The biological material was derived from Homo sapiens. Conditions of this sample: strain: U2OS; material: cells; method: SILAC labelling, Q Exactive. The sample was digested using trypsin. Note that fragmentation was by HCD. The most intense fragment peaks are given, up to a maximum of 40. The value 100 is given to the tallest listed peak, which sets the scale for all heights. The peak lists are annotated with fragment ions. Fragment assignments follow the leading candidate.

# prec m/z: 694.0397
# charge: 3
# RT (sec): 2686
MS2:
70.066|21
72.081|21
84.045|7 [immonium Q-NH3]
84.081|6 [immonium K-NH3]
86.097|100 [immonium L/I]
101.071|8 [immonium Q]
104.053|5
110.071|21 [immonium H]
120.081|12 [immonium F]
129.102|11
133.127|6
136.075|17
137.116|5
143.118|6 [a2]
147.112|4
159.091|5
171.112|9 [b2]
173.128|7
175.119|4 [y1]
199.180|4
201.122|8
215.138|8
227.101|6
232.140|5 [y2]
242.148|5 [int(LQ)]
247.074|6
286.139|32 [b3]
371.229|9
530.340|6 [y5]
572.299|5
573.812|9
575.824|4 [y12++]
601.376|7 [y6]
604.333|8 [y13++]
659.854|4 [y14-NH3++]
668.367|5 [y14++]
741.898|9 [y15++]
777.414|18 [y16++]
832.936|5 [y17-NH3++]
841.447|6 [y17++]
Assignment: IGDLQAFQGHGAGNLAGLKGR - confident
Share of listed intensity explained: 65%; Source protein: Amino acid transporter heavy chain SLC3A2 (SLC3A2, P08195); Protein positions: 227-247